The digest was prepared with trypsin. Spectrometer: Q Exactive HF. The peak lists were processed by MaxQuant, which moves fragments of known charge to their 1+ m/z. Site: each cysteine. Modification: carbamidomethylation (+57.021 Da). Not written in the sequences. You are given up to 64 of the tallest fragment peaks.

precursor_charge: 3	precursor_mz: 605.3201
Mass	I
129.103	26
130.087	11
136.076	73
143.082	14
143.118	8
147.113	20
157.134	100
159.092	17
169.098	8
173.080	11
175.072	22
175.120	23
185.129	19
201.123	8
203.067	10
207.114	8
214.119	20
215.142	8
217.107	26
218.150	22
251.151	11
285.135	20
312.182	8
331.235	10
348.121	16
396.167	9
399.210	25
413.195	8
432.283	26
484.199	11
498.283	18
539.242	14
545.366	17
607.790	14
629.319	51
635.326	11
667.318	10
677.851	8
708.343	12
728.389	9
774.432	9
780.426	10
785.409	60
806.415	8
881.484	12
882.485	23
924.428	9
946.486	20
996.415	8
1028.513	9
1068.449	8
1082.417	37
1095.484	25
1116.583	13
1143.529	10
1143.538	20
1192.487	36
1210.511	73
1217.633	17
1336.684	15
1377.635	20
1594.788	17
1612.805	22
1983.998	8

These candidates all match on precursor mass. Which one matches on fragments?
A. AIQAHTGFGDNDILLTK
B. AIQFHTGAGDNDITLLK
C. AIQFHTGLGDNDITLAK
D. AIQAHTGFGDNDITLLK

Candidate C: AIQFHTGLGDNDITLAK. Tally of matched b and y ions: 2 for A, 5 for B, 11 for C and 2 for D.

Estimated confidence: confident, 99%
Assigned peaks:
y1-H2O+	129.103
y1-NH3+	130.087
y1+	147.113
a2+	157.134
b2+	185.129
y2-NH3+	201.123
y2+	218.150
y3+	331.235
internal-QFH	413.195
y4+	432.283
y5+	545.366
y13++	677.851
y7+	774.432
y15-H2O++	806.415
y9+	946.486
y11+	1116.583
y12+	1217.633
y13-H2O+	1336.684
y15-NH3+	1612.805